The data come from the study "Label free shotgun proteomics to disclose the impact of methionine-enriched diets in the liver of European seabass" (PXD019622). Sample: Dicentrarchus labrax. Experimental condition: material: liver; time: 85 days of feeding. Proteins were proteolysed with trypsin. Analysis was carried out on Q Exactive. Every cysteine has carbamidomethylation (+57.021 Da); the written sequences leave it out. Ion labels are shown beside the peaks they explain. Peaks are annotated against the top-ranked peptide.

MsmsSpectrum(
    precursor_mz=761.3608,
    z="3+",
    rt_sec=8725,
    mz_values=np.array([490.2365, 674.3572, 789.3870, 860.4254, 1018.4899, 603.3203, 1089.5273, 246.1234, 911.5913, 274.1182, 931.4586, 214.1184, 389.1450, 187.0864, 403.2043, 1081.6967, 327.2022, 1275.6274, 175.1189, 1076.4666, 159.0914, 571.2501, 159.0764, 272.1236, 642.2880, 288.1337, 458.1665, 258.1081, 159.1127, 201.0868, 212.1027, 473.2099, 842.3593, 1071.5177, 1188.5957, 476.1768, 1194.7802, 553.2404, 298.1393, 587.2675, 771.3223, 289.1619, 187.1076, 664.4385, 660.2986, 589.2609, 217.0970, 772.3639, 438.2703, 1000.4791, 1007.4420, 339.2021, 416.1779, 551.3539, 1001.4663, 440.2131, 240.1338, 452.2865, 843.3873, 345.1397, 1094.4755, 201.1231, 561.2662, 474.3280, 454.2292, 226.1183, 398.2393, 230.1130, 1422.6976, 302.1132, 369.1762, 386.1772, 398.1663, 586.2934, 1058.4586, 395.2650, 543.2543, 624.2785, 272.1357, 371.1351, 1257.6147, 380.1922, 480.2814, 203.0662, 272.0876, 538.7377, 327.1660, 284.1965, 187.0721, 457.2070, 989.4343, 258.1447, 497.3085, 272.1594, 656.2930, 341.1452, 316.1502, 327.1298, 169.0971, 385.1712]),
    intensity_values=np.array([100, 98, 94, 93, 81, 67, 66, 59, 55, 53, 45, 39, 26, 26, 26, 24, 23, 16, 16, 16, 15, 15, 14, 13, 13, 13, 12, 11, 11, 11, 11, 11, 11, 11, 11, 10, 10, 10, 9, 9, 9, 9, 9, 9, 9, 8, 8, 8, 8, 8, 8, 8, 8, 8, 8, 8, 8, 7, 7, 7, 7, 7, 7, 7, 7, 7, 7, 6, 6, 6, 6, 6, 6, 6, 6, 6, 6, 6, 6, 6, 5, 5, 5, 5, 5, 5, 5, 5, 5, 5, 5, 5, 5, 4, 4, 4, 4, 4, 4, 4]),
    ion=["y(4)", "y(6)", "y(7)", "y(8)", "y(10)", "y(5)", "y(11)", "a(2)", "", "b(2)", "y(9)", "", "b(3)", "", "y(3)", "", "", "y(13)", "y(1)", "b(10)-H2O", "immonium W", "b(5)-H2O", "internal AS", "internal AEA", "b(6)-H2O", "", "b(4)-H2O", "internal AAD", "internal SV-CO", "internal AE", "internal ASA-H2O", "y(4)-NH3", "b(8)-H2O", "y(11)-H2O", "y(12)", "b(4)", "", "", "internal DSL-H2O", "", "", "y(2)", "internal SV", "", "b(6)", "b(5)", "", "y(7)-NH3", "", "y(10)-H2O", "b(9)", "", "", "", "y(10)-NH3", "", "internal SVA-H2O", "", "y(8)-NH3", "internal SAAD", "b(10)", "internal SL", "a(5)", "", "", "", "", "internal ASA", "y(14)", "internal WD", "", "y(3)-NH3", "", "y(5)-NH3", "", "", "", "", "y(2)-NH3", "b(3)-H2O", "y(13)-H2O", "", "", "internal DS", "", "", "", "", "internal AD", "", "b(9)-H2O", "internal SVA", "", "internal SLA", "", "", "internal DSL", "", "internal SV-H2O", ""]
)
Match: SWDSLAEAFSVASAADALSNNR
Assignment confidence: 99%
Molecular formula: C97H148N28O36
Share of listed intensity explained: 75%
Bonds covered: 19 of 21
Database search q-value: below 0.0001
Protein match: Dolichyl-diphosphooligosaccharide--protein glycosyltransferase subunit 2 (rpn2, A0A8C4FDG4)
Species: Dicentrarchus labrax
Residues whose order the peaks leave open: S1-W2, E7-A8